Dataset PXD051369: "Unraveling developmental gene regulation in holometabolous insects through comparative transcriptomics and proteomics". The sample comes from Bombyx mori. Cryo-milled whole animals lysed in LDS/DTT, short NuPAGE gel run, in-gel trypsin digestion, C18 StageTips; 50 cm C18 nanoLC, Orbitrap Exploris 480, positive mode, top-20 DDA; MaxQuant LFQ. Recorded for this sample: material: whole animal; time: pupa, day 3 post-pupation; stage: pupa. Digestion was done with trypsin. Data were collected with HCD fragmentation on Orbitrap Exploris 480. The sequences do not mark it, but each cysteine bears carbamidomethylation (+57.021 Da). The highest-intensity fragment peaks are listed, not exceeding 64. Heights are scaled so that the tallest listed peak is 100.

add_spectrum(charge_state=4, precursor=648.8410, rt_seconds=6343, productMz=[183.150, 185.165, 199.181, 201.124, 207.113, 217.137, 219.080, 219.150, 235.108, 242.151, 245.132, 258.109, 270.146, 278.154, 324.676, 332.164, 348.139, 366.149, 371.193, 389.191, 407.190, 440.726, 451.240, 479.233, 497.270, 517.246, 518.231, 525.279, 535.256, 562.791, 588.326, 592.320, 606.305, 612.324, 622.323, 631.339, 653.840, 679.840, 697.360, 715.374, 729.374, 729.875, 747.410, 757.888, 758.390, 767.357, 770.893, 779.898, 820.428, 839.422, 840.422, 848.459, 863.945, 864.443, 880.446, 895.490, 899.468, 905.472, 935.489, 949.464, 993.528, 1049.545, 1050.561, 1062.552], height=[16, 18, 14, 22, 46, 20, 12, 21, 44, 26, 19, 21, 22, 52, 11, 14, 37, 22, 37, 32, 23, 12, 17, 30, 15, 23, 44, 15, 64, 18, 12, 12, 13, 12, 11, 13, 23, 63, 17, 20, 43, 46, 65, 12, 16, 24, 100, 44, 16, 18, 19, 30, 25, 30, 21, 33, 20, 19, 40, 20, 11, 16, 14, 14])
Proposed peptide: FSMLIFRPHNDVTVSTVIQEMK, 99%
PTMs: none
Chemical formula: C116H186N30O33S2
Intensity explained: 69%
Bond coverage: 15 of 21
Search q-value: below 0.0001
Protein match: Serpin-7 (100272173, C0J8F8)
Protein positions: 250-271
Taxon: Bombyx mori
Interpreted peaks: 201.12 -> VT internal, 207.11 -> a2+, 217.14 -> ML-CO internal, 219.08 -> SM internal, 235.11 -> b2+, 242.15 -> IQ internal, 245.13 -> ML internal, 258.11 -> QE internal, 278.15 -> y2+, 324.68 -> y5++, 332.16 -> SML internal, 348.14 -> b3-H2O+, 366.15 -> b3+, 371.19 -> IQE internal, 451.24 -> a4+, 479.23 -> b4+, 517.25 -> y4-H2O+, 518.23 -> y4-NH3+, 535.26 -> y4+, 592.32 -> b5+, 622.32 -> b10++, 679.84 -> b11++, 729.37 -> b12++, 729.88 -> b12++ isotope, 747.41 -> y6+, 770.89 -> b13-H2O++, 779.90 -> b13++, 820.43 -> b14-H2O++, 840.42 -> y15-H2O++, 848.46 -> y7+, 863.95 -> b15-H2O++, 864.44 -> b15-NH3++, 895.49 -> b7+, 935.49 -> y8+